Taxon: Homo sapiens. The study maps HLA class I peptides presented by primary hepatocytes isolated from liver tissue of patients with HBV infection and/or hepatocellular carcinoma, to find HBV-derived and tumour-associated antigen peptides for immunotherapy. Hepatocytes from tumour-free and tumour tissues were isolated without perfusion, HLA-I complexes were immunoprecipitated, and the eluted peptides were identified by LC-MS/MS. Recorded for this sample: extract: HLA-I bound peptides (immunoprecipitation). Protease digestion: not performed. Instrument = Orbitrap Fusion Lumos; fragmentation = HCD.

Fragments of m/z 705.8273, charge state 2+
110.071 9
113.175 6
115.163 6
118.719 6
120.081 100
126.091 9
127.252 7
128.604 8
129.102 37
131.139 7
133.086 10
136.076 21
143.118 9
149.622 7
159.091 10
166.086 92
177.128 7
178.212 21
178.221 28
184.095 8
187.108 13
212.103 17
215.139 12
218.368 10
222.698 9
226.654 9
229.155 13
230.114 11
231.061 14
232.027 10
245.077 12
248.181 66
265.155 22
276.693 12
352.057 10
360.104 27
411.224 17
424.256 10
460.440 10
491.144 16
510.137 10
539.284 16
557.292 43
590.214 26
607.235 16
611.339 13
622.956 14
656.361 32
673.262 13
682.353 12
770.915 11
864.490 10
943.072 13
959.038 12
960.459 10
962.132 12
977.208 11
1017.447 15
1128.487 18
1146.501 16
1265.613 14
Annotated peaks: y1 +F = 166.086 | y2 +V = 265.155 | b5 = 557.292 | b6 +V = 656.361 | b9 +MDD = 1017.447 | b10 +E = 1146.501 | b4-H2O = 411.224 | b5-H2O = 539.284 | b10-H2O = 1128.487 | a2 = 187.108 | internal DDE = 360.104 | internal MDDE = 491.144 | immonium F = 120.081
Possible sequences: {"VDLTQVMDDEVF": 0.90}
Chemical formula: C61H95N13O23S
Theoretical neutral mass: 1409.6384 Da
Precursor mass error: +1.1 ppm
Bond coverage: 5 of 11
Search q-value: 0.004
Source protein: Microsomal glutathione S-transferase 1 (MGST1, P10620)
Taxon: Homo sapiens
Observed mass: 1409.640 Da
Residues whose order the peaks leave open: V1-Q5, M7-D9